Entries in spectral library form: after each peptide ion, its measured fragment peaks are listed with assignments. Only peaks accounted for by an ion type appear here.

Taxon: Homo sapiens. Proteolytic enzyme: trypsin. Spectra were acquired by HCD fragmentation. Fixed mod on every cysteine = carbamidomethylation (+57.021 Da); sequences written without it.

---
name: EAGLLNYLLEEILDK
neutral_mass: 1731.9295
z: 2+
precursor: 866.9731
mz_values: [136.076,143.118,147.113,171.113,173.092,183.076,199.181,201.086,215.139,227.176,228.135,229.118,240.098,242.150,243.134,258.108,259.093,262.139,277.155,278.114,343.198,353.182,356.217,371.192,372.176,375.224,391.196,466.266,485.259,488.309,504.282,599.337,617.349,743.366,744.351,746.394,859.478,972.557,1135.624,1232.625,1249.663,1362.745]
intensity_values: [15.0,18.2,20.0,11.2,22.4,51.2,12.4,11.5,10.7,18.2,20.1,12.7,17.2,22.7,26.2,100.0,14.9,30.6,7.5,13.1,43.9,37.9,9.2,28.6,40.4,47.2,54.2,12.7,36.8,29.0,17.7,9.6,30.0,13.0,12.9,43.6,68.5,47.6,49.9,11.5,57.9,48.1]
annotation: ["immonium Y","GL-CO internal","y1","GL internal","a2","b2-H2O","LL-CO internal","b2","LE-CO internal","LL internal","LN internal","LD internal","b3-H2O","AGL internal","LE internal","b3","EE internal","y2","YL internal","NY internal","a4","b4-H2O","LLE internal","b4","LEE internal","y3","LNY internal","b5-H2O","LLEE internal","y4","LLNY internal","y5-H2O","y5","b7-H2O","b7-NH3","y6","y7","y8","y9","y10-NH3","y10","y11"]
Reliability: near certain

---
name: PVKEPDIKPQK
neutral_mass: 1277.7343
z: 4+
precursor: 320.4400
mz_values: [129.104,130.088,147.114,169.135,186.618,197.131,257.164,258.148,275.174,275.834,307.209,315.942,326.174,333.679,354.217,355.200,357.217,364.723,372.228,413.249,436.262,454.270,468.765,470.229,482.315,483.302,500.326,613.410,728.431]
intensity_values: [100.0,9.0,6.9,22.0,2.5,7.9,2.5,12.9,2.4,6.8,14.7,3.1,5.4,3.1,5.6,2.8,7.9,2.9,50.0,6.9,2.5,6.0,6.3,2.9,4.7,2.4,12.7,2.3,2.8]
annotation: ["y1-H2O","y1-NH3","y1","a2","y3²⁺","b2","y2-H2O","y2-NH3","y2","y7³⁺","y5²⁺","precursor-H2O⁴⁺","PDI internal","b6²⁺","y3-H2O","y3-NH3","VKE internal","y6²⁺","y3","y7²⁺","b4-H2O","b4","y8-H2O²⁺","KEPD internal","y4-H2O","y4-NH3","y4","y5","y6"]
Reliability: near certain

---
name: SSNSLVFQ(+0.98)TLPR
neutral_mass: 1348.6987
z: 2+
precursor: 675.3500
mz_values: [120.081,147.076,173.129,175.071,175.119,201.123,255.145,272.086,272.170,289.112,315.167,358.134,376.145,385.255,461.235,471.219,486.302,489.228,615.348,762.412,861.480,974.563,1061.588]
intensity_values: [10.9,2.6,9.2,4.9,9.8,11.5,8.7,2.6,23.9,4.1,3.6,10.9,10.3,4.2,8.6,10.2,14.4,2.6,16.3,93.7,100.0,25.2,20.7]
annotation: ["immonium F","a2","SL-CO internal","b2","y1","SL internal","y2-NH3","b3-NH3","y2","b3","NSL internal","b4-H2O","b4","y3","a5","b5-H2O","y4","b5","y5","y6","y7","y8","y9"]
Reliability: very likely

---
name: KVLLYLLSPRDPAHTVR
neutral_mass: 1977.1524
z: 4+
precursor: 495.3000
mz_values: [110.072,136.076,175.119,211.144,256.650,375.235,512.292,524.790,568.301,624.843,680.384,681.384,762.918,819.459]
intensity_values: [97.2,100.0,97.5,18.4,20.9,37.4,19.2,18.3,39.4,53.0,67.1,75.8,65.1,33.5]
annotation: ["immonium H","immonium Y","y1","b2-NH3","y4²⁺","y3","y4","y9²⁺","y10²⁺","y11²⁺","y6","y12²⁺","y13²⁺","y14²⁺"]
Reliability: very likely